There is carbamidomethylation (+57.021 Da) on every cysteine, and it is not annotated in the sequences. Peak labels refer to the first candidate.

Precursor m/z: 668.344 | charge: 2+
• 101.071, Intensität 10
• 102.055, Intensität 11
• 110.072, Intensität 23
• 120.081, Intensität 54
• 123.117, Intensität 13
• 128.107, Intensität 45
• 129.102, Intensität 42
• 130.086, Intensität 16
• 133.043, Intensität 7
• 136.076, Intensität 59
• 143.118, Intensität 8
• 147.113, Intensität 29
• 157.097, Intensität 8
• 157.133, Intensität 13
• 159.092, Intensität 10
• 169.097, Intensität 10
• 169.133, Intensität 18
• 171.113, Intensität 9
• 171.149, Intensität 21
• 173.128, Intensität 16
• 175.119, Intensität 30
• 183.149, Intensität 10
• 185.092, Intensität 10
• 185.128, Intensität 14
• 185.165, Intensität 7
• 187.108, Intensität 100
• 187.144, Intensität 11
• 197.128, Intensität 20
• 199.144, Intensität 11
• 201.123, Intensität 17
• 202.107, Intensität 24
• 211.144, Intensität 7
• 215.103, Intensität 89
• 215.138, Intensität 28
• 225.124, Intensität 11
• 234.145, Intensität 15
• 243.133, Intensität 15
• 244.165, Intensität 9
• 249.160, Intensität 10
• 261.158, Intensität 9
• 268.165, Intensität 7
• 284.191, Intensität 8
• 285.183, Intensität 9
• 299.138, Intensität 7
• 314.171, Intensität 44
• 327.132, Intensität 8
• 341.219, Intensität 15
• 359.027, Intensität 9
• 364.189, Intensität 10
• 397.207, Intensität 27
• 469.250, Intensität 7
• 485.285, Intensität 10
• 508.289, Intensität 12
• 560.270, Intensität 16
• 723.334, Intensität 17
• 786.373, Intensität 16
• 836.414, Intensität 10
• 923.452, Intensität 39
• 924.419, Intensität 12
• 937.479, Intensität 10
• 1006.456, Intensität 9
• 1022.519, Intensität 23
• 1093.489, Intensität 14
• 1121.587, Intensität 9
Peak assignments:
y1-H2O+ 129.102
y1-NH3+ 130.086
Y immonium 136.076
y1+ 147.113
internal-VV-CO 171.149
internal-SL-CO 173.128
a2+ 187.108
internal-VV 199.144
internal-SL 201.123
b2+ 215.103
y2+ 234.145
internal-YY-CO 299.138
b3+ 314.171
internal-YY 327.132
internal-SLY 364.189
y3+ 397.207
y4+ 560.270
y5+ 723.334
y6+ 836.414
y7+ 923.452
y8+ 1022.519
y9+ 1121.587
Peptide call: DVVVSLYYYSK
Confidence: 99%
Modified residues: none; Theoretical neutral mass: 1334.6758 Da; Explained intensity: 51%; Bond coverage: 9 of 10; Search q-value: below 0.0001; Source protein: Sulfotransferase 2B1 (Sult2b1, O35400); Organism: Mus musculus; Neutral mass: 1334.673 Da

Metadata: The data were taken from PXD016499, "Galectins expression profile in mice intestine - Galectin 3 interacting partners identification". This one is from Mus musculus. The sample: strain: C57BL/6; material: jejunum enterocytes. Enzymatic digestion was performed using trypsin. Fragmented by HCD.